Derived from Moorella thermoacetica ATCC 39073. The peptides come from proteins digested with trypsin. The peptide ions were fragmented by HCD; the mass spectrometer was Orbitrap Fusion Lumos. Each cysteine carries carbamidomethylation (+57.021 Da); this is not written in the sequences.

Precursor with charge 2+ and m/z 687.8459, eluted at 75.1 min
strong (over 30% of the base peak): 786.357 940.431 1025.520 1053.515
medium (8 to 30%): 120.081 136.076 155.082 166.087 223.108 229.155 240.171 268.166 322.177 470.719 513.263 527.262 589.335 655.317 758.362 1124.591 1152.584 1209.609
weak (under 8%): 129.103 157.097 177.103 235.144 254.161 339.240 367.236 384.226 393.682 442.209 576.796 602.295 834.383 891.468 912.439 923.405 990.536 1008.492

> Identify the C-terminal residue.
F, phenylalanine.

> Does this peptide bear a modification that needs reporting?
No modifications to list.

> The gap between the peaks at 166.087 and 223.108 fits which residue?
gap=57.021; residue=glycine (G); residue mass=57.021

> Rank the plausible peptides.
RPGTENMPGIVGF (99%)

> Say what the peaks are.
120.08 (immonium F) | 129.10 (internal VG-CO) | 155.08 (internal PG) | 157.10 (internal VG) | 166.09 (y1) | 223.11 (y2) | 254.16 (b2) | 268.17 (internal PGI) | 322.18 (y3) | 367.24 (internal PGIV) | 393.68 (b7^2) | 442.21 (b8^2) | 470.72 (b9^2) | 527.26 (b10^2) | 576.80 (b11^2) | 589.34 (y6) | 655.32 (b6) | 758.36 (a7) | 786.36 (b7) | 912.44 (a9) | 923.41 (b9-NH3) | 940.43 (b9) | 1025.52 (a10) | 1053.52 (b10) | 1124.59 (a11) | 1152.58 (b11) | 1209.61 (b12)

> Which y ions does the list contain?
y1, y2, y3 and y6.